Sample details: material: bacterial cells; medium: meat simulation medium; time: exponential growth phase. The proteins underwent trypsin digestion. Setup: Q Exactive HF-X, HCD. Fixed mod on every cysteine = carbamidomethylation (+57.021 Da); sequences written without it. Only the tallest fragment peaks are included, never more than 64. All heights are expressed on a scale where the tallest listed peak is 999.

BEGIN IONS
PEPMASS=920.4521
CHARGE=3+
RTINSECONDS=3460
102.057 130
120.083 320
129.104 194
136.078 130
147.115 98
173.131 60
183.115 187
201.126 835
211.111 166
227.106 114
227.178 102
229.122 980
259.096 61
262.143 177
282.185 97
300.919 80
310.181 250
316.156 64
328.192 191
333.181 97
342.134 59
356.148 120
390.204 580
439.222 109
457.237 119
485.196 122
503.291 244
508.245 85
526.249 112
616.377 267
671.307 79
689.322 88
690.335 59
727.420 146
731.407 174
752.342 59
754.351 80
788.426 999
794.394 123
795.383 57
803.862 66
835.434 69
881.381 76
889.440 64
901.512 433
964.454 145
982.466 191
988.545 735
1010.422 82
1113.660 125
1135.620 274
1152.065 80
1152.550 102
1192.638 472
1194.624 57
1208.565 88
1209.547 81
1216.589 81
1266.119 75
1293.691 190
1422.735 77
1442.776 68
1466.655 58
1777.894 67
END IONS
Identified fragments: {"a_1": 102.057, "imm F": 120.083, "y_1-H2O": 129.104, "imm Y": 136.078, "y_1": 147.115, "a_2": 201.126, "b_2-H2O": 211.111, "int. PE": 227.106, "int. LL": 227.178, "b_2": 229.122, "int. EE": 259.096, "y_2": 262.143, "b_3-H2O": 310.181, "y_3-NH3": 316.156, "b_3": 328.192, "y_3": 333.181, "int. PEE": 356.148, "y_4": 390.204, "b_4-H2O": 439.222, "b_4": 457.237, "int. PEEE": 485.196, "y_5": 503.291, "int. ESYK": 508.245, "y_6": 616.377, "b_6-H2O": 689.322, "y_7": 731.407, "y_8": 788.426, "b_14-H2O^2": 803.862, "b_7": 835.434, "y_17^2": 889.440, "y_9": 901.512, "b_8-H2O": 964.454, "b_8": 982.466, "y_10": 988.545, "y_11": 1135.620, "y_21^2": 1152.065, "y_12": 1192.638, "b_10": 1208.565, "y_22^2": 1216.589, "y_23^2": 1266.119, "y_13": 1293.691, "y_14": 1422.735, "b_12": 1466.655}
Plausible peptides:
  EVVESYKM[+15.9949]PEEETGFSLGDLLGADK | 0.99
Mods: oxidation on M8; Formula: C120H187N27O45S; Matched intensity: 84%; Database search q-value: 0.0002; Protein match: 30S ribosomal protein S1 (rpfA, A0A1D2LUN4); Taxon: Brochothrix thermosphacta; Measured neutral mass: 2758.334 Da; Order taken from the database: E1-V2, S5-K7, P9-E10